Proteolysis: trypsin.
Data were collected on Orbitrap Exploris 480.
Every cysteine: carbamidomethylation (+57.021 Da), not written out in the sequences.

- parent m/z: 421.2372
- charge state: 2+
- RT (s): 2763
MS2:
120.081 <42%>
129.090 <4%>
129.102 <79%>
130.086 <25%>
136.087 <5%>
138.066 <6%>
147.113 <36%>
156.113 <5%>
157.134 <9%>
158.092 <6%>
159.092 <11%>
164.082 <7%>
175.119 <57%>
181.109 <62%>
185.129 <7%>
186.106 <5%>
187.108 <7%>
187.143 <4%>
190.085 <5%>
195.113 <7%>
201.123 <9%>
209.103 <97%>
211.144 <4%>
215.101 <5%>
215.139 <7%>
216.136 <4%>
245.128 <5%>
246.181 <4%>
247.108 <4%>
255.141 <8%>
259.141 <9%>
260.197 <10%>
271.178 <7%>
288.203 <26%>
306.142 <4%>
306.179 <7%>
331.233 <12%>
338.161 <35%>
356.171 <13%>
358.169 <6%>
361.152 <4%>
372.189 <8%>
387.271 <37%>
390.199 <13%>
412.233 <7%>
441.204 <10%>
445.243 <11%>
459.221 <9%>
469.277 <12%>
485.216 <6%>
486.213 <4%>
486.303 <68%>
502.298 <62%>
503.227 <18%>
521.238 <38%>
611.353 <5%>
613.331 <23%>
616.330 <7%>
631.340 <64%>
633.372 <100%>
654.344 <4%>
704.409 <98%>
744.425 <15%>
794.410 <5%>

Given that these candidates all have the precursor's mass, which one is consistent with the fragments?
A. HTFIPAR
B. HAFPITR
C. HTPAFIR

B; HAFPITR. How many b and y ions match? 2 for A, 6 for B and 3 for C.

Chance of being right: 0.95
Peak labels: 175.119 [y(1)], 486.303 [y(4)], 633.372 [y(5)], 704.409 [y(6)], 209.103 [b(2)], 356.171 [b(3)], 158.092 [y(1)-NH3], 259.141 [y(2)-NH3], 469.277 [y(4)-NH3], 338.161 [b(3)-H2O], 181.109 [a(2)], 412.233 [parent-H2O++], 187.143 [int(IT-CO)], 211.144 [int(PI)], 215.139 [int(IT)], 245.128 [int(FP)], 120.081 [imm. F]